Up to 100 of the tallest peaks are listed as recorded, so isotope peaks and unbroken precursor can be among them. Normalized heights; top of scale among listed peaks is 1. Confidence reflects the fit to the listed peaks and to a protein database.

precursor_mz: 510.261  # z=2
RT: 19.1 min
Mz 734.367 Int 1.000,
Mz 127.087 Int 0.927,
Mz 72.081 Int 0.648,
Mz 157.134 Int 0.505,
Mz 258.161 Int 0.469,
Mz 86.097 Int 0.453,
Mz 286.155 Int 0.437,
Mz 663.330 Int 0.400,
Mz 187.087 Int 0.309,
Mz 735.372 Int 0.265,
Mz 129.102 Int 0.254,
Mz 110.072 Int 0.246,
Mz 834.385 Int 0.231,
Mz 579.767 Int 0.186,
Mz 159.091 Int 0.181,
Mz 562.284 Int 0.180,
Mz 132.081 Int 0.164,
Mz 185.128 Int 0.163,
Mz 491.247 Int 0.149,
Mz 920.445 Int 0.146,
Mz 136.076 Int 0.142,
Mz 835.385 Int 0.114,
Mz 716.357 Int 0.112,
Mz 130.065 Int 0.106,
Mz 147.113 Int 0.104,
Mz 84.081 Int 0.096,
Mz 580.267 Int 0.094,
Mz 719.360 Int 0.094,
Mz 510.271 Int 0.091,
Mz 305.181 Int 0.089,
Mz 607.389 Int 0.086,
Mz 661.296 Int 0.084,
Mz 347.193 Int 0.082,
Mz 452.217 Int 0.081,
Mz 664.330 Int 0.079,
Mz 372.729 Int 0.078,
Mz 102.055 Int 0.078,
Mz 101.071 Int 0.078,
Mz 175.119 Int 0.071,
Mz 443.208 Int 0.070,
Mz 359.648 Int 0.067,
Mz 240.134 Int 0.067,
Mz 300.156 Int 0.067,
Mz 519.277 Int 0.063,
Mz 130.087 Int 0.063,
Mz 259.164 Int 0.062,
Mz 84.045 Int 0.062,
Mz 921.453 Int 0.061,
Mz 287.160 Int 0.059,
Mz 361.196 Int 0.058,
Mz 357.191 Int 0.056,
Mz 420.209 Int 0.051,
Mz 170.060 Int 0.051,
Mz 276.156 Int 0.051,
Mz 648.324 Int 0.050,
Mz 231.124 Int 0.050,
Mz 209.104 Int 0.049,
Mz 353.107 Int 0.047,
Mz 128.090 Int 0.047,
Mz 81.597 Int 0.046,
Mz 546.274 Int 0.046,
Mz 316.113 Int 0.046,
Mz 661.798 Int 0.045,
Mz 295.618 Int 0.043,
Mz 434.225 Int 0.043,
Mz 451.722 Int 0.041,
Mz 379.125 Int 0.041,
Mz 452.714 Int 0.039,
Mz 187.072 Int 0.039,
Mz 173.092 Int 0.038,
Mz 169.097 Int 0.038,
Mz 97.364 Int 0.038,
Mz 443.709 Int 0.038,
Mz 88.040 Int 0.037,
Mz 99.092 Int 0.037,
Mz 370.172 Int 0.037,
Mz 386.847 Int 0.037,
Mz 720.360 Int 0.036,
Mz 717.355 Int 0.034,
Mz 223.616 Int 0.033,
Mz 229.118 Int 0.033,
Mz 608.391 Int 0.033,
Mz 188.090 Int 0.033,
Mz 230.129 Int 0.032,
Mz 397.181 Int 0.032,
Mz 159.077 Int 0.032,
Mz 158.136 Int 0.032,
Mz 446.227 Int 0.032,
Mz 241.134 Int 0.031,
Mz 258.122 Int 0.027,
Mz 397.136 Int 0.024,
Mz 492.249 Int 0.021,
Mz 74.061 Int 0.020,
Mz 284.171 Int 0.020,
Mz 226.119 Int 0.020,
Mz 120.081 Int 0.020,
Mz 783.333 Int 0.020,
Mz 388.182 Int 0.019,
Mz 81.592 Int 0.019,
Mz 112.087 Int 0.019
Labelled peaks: [(147.113, "y1"), (276.156, "y2"), (347.193, "y3"), (434.225, "y4"), (491.247, "y5"), (562.284, "y6"), (663.330, "y7"), (734.367, "y8"), (920.445, "y9"), (286.155, "b2"), (357.191, "b3"), (129.102, "y1-18"), (130.087, "y1-17"), (716.357, "y8-18"), (451.722, "y9-18^2+"), (452.217, "y9-17^2+"), (258.161, "a2"), (159.077, "int. SA"), (173.092, "int. AT"), (230.129, "int. WA-28"), (258.122, "int. WA"), (72.081, "V immonium"), (74.061, "T immonium"), (84.045, "E-18 immonium"), (84.081, "K-17 immonium"), (102.055, "E immonium"), (159.091, "W immonium"), (259.164, "a2 isotope"), (287.160, "b2 isotope"), (492.249, "y5 isotope"), (664.330, "y7 isotope"), (717.355, "y8-18 isotope"), (735.372, "y8 isotope"), (921.453, "y9 isotope")]
ID: VWATAGSAEK
Confidence: confident, 99%
Next best: -
Intensity explained: 47%
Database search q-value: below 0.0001
Protein: Alcohol dehydrogenase, zinc-binding domain protein (Pden_2269, A1B4B7)
Protein positions: 167-176
Organism: Paracoccus denitrificans
Order taken from the database: none

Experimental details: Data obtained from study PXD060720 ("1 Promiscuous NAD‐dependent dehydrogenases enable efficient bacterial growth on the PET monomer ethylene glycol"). Species of origin: Paracoccus denitrificans SD1. The proteins had been digested by trypsin. Tandem mass spectra were obtained on Orbitrap Exploris 480 by means of HCD fragmentation.